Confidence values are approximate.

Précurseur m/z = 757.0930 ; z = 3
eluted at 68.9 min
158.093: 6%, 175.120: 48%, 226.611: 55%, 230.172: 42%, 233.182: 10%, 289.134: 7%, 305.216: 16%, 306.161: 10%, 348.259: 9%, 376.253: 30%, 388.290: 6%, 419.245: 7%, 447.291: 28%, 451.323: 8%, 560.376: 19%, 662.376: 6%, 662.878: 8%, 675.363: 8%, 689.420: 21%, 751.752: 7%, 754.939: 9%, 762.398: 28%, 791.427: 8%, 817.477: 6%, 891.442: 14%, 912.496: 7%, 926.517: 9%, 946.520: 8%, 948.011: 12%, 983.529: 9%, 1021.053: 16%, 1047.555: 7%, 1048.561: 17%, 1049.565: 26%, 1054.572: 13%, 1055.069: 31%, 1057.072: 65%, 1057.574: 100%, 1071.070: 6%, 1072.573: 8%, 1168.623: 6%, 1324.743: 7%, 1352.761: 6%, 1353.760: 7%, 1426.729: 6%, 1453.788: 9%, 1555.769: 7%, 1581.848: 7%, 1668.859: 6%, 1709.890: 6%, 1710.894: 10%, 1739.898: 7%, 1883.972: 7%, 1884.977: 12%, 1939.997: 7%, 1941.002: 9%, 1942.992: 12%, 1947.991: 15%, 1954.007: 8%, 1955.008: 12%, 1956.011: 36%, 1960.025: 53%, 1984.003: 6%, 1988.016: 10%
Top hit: (+304.21)-AALEQEK(+304.21)ESQQLMR
Chance of being right: 0.99
Close rivals: none found
Modifications: a TMTpro tag on the N-terminus and a TMTpro tag on K7; Theoretical neutral mass: 2268.2393 Da; Precursor mass error: +7.9 ppm; Share of listed intensity explained: 29%; Backbone bonds with an ion: 12 of 13; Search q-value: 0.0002; Species: Mus musculus; Order taken from the database: none
Peak identities: 175.12 y1+, 306.16 y2+, 419.25 y3+, 675.36 y5+, 762.40 y6+, 891.44 y7+, 662.38 y8++, 1709.89 y11+, 376.25 b1+, 447.29 b2+, 560.38 b3+, 689.42 b4+, 817.48 b5+, 946.52 b6+, 158.09 y1-NH3+, 289.13 y2-NH3+, 348.26 a1+, 305.22 cleaved tag, 662.88 y8++ isotope, 1710.89 y11+ isotope

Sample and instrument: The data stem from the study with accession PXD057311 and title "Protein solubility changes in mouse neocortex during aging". The sample was sourced from Mus musculus. The study examines how protein solubility changes in mouse neocortex during aging, profiling the insoluble proteome (insolubilome) as a readout of proteostasis. Neocortex tissue fractions from mice of different ages were labelled with 18-plex TMT, pooled and fractionated, so every run contains all conditions. The sample: run type: fraction series; material: neocortex; fraction: basic pH fraction 64. The enzyme used for digestion was trypsin. Instrument: Orbitrap Exploris 480; fragmentation: HCD.